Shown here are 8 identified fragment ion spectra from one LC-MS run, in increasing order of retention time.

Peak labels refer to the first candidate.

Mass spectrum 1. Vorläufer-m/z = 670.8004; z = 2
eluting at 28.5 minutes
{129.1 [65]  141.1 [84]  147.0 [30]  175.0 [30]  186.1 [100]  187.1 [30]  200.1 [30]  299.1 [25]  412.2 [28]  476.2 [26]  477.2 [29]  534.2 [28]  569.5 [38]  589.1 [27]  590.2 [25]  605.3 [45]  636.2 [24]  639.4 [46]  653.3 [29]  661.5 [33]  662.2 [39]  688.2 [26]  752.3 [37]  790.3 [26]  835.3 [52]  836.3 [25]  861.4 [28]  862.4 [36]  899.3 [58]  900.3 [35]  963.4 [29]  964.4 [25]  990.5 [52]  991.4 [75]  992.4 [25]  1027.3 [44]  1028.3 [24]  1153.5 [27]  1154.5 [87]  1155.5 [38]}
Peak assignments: y1 = 175.0, y4 = 534.2, y5 = 605.3, y6 = 752.3, y7 = 899.3, y8 = 1027.3, y9 = 1155.5, b3 = 186.1, b6 = 589.1, b8-NH3 = 790.3, precursor-H2O^2 = 662.2, y7 13C = 900.3, y8 13C = 1028.3
Sequence: GGAQQFM[+15.9949]AETER
Confidence: confident, 99%
Bond coverage: 7 of 11

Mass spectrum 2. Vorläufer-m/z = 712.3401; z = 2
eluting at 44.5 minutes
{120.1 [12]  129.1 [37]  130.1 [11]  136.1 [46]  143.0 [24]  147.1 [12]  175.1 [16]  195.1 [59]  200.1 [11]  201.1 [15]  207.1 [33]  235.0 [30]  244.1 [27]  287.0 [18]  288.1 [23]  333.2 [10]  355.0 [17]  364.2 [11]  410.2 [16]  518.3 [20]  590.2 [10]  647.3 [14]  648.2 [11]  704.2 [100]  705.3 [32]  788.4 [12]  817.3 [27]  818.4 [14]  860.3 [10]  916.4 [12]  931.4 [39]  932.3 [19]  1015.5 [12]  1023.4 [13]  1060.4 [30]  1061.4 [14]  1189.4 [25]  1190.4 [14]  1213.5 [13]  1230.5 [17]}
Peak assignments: y1 = 175.1, y2 = 288.1, y4 = 518.3, y5 = 647.3, y6 = 704.2, y7 = 817.3, y8 = 931.4, y9 = 1060.4, y10 = 1189.4, b2 = 235.0, b3 = 364.2, b5-NH3 = 590.2, a2 = 207.1, y6 13C = 705.3, y7 13C = 818.4, y8 13C = 932.3, y9 13C = 1061.4, y10 13C = 1190.4
Sequence: YAEENLGETEIR
Confidence: confident, 99%
Bond coverage: 9 of 11

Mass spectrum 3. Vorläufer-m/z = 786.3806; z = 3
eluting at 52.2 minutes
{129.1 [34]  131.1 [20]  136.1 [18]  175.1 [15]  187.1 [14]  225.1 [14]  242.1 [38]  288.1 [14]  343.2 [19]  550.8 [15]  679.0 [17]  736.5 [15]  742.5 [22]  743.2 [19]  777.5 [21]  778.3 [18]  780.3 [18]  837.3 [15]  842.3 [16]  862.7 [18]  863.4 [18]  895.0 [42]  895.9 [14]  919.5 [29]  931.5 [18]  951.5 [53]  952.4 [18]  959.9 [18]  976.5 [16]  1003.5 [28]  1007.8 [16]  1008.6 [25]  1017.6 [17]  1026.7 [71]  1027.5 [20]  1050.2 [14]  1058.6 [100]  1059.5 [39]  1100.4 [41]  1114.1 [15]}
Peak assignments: y1 = 175.1, y2 = 288.1, y6 = 842.3, y11^2 = 736.5, y13^2 = 837.3, y14^2 = 895.0, y15^2 = 951.5, y16^2 = 1007.8, y17^2 = 1058.6, b2 = 242.1, b3 = 343.2, b2-NH3 = 225.1, b17-H2O^2 = 1026.7, immonium Y = 136.1
Sequence: IQTLIDDSEKDEKYM[+15.9949]DELR
Confidence: confident, 99%
Bond coverage: 9 of 18

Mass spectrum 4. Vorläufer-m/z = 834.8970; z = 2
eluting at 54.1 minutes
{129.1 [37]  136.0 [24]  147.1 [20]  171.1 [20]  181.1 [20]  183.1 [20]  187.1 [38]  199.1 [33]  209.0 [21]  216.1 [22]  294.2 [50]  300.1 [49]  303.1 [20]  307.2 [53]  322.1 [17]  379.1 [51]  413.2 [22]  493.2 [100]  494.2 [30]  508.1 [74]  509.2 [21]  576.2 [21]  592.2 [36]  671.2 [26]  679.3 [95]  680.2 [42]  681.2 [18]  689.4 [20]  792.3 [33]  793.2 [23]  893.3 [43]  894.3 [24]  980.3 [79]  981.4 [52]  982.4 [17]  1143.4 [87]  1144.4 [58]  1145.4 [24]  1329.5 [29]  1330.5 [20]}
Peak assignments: y1 = 147.1, y2 = 307.2, y4 = 493.2, y5 = 592.2, y6 = 679.3, y7 = 792.3, y8 = 893.3, y9 = 980.3, y10 = 1143.4, y12 = 1329.5, b6 = 689.4, y1-H2O = 129.1, b2-H2O = 209.0, b3-H2O = 322.1, b4-H2O = 379.1, b5-H2O = 508.1, b6-H2O = 671.2, a2 = 199.1, immonium Y = 136.0, y4 13C = 494.2, b5-H2O 13C = 509.2, y6 13C = 680.2, y8 13C = 894.3, y9 13C = 981.4, y10 13C = 1144.4, y12 13C = 1330.5
Sequence: EPIGEYSTISVGEC[+57.0215]K
Confidence: confident, 99%
Bond coverage: 10 of 14

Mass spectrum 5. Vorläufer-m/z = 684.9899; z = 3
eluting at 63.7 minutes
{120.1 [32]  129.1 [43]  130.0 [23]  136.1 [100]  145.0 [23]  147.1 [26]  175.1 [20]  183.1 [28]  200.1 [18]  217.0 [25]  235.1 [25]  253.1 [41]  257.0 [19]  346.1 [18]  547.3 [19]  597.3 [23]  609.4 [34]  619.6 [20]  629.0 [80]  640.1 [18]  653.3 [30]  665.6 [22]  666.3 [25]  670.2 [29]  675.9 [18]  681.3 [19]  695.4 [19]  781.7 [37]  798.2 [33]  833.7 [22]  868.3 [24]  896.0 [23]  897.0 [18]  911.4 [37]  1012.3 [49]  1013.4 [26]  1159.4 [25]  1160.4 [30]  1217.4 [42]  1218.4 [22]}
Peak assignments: y1 = 147.1, y5 = 597.3, y10 = 1160.4, y11 = 1217.4, y11^2 = 609.4, y12^2 = 665.6, y14^2 = 798.2, y1-H2O = 129.1, a2 = 145.0, immonium F = 120.1, immonium Y = 136.1, y11 13C = 1218.4
Sequence: ATNGDTYLGGEDFDHSLLK
Confidence: fairly confident, 90%
Bond coverage: 6 of 18

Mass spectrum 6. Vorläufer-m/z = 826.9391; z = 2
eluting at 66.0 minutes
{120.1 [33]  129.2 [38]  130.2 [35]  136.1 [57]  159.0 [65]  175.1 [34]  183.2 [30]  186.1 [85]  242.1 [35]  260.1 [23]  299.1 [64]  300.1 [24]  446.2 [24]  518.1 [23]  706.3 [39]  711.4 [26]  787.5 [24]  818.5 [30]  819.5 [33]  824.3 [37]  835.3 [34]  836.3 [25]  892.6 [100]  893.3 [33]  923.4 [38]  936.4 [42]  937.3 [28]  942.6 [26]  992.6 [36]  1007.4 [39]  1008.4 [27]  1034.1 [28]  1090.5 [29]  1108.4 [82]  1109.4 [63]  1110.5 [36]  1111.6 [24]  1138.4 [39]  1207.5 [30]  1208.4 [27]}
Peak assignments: y8 = 835.3, y9 = 936.4, y10 = 1007.4, y11 = 1108.4, y12 = 1207.5, b2 = 186.1, b3 = 299.1, b4 = 446.2, y11-H2O = 1090.5, immonium F = 120.1, y9 13C = 937.3, y10 13C = 1008.4, y11 13C = 1109.4, y12 13C = 1208.4
Sequence: ANIFVTATGC[+57.0215]SGIITK
Confidence: fairly confident, 90%
Bond coverage: 7 of 15

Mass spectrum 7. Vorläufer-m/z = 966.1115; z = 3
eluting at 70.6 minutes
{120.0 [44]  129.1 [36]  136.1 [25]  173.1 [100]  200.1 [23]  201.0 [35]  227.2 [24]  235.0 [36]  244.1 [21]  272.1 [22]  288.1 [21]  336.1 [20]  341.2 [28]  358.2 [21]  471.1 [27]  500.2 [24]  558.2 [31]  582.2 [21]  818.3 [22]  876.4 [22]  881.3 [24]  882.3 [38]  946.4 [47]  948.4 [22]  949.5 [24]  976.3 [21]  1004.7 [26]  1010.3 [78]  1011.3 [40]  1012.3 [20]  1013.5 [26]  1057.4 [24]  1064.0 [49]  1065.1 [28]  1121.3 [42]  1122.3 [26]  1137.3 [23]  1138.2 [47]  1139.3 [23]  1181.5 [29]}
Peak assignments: y4 = 582.2, y7 = 882.3, y9 = 1010.3, y16^2 = 949.5, y17^2 = 1013.5, y18^2 = 1064.0, y19^2 = 1137.3, y20^2 = 1181.5, b2 = 201.0, b3 = 288.1, y1-H2O = 129.1, y10-NH3 = 1121.3, y15-H2O^2 = 876.4, a2 = 173.1, immonium F = 120.0, y9 13C = 1011.3, y10-NH3 13C = 1122.3
Sequence: SISM[+15.9949]TSFTQQEIEFLQGAGNEM[+15.9949]C[+57.0215]KK
Confidence: fairly confident, 90%
Bond coverage: 10 of 24

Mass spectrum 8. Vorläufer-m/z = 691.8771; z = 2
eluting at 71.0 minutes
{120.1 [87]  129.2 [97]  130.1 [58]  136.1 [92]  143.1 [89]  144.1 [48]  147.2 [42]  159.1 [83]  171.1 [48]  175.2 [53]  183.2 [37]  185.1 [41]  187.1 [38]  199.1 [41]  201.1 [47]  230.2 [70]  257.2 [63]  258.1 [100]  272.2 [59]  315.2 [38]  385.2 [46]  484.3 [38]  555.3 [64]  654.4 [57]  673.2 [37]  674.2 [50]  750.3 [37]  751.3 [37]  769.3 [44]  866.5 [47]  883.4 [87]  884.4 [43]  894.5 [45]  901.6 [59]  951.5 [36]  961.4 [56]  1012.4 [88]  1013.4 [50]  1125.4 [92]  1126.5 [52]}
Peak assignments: y1 = 175.2, y2 = 272.2, y3 = 385.2, y4 = 484.3, y5 = 555.3, y6 = 654.4, y7 = 769.3, y8 = 883.4, y9 = 1012.4, y10 = 1125.4, b2 = 258.1, a2 = 230.2, y8 13C = 884.4, y9 13C = 1013.4, y10 13C = 1126.5
Sequence: WALENDVAVIPR
Confidence: confident, 99%
Bond coverage: 10 of 11

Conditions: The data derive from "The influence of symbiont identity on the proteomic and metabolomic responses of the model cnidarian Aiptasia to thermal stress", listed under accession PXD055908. Species: Exaiptasia diaphana. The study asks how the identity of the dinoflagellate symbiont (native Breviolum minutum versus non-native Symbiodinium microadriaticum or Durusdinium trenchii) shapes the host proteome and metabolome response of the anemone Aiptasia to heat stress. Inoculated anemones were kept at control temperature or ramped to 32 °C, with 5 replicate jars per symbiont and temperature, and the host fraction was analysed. Recorded for this sample: material: host tissue fraction (symbionts removed). The digestion used trypsin. The measurements used Orbitrap Fusion Lumos as the mass spectrometer and HCD for fragmentation. Low-resolution MS/MS; allow 0.5 m/z on fragment masses.